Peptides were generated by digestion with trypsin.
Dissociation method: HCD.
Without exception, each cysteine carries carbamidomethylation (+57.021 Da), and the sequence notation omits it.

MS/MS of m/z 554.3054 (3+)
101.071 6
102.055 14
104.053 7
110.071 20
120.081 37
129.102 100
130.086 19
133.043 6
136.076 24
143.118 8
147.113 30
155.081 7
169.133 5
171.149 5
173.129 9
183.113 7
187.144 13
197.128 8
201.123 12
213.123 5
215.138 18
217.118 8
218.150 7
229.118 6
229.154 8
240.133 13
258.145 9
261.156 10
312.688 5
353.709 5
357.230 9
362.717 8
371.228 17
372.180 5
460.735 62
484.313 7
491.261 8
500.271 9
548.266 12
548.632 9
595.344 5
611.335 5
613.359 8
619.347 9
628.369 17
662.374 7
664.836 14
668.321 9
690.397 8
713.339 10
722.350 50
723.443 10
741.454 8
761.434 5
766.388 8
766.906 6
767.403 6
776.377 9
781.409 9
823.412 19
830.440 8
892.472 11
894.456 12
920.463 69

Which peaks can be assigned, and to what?
147.113 [y1]; 218.150 [y2]; 491.261 [y4]; 766.388 [y6]; 823.412 [y7]; 920.463 [y8]; 460.735 [y8(2+)]; 766.906 [y13(2+)]; 258.145 [b2]; 371.228 [b3]; 500.271 [b4]; 628.369 [b5]; 741.454 [b6]; 129.102 [y1-18]; 130.086 [y1-17]; 201.123 [y2-17]; 240.133 [b2-18]; 611.335 [b5-17]; 723.443 [b6-18]; 362.717 [b6-17(2+)]; 548.632 [parent-17(3+)]; 155.081 [PG internal]; 484.313 [LEKI internal]; 101.071 [Q immonium]; 102.055 [E immonium]; 120.081 [F immonium]; 133.043 [C(cam) immonium]; 767.403 [y13(2+) iso1]

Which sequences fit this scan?
KELEKIPGFQCLAK
How sure: almost certain, 99%

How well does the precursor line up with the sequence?
Expected m/z 554.3079; deviation -4.5 ppm.

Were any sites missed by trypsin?
2, C-terminal to K1 and K5.